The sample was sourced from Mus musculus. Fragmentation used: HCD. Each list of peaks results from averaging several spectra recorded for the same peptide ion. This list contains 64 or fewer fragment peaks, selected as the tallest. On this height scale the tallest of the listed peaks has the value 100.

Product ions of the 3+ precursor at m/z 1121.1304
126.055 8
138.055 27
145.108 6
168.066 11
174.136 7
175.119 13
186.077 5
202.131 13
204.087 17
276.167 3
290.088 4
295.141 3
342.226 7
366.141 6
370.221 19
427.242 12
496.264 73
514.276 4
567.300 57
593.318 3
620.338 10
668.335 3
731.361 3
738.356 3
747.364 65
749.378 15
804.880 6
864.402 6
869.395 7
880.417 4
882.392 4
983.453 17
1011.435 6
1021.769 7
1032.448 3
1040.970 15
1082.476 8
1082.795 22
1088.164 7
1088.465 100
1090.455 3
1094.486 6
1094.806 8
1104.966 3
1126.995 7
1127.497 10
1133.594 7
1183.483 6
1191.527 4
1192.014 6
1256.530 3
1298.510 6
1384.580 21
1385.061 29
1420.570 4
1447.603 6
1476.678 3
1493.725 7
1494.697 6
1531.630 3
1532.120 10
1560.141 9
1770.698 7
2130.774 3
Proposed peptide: (itraq4)-GPAGS(ph)PC(cam)EEGDDVEEDGTSDLRDEASSVTR 0.99
Theoretical neutral mass: 3360.3695 Da | Share of listed intensity explained: 77% | Bond coverage: 19 of 29 | From protein: Zinc finger CCCH domain-containing protein 18 (Zc3h18, Q0P678) | Location: 88-117 | Species: Mus musculus | Order not fixed by the main ion series: P6-E8, G10-D11, V13-E14, G17-T18, S19-D20, L21-R22, A25-V28
Peak labels: 145.108 intact tag, 174.136 a1, 175.119 y1, 202.131 b1, 276.167 y2, 342.226 a3, 370.221 b3, 427.242 b4, 496.264 b5-H3PO4, 567.300 y10 2+, 593.318 b6-H3PO4, 620.338 y6, 668.335 y12 2+, 731.361 y7-H2O, 738.356 y14-H2O 2+, 747.364 y14 2+, 749.378 y7, 804.880 y15 2+, 864.402 y8, 869.395 y16 2+, 882.392 b8-H3PO4, 983.453 y18 2+, 1011.435 b9-H3PO4, 1032.448 y19-NH3 2+, 1040.970 y19 2+, 1088.465 parent-H3PO4 3+, 1126.995 y21 2+, 1127.497 y21 2+ iso1, 1133.594 y10, 1183.483 b11-H3PO4, 1191.527 y22 2+, 1192.014 y22 2+ iso1, 1298.510 b12-H3PO4, 1384.580 y25 2+, 1385.061 y25 2+ iso1, 1447.603 y27-H3PO4 2+, 1476.678 y14-NH3, 1493.725 y14, 1531.630 y29-H3PO4 2+, 1532.120 y28 2+, 1770.698 b16-H3PO4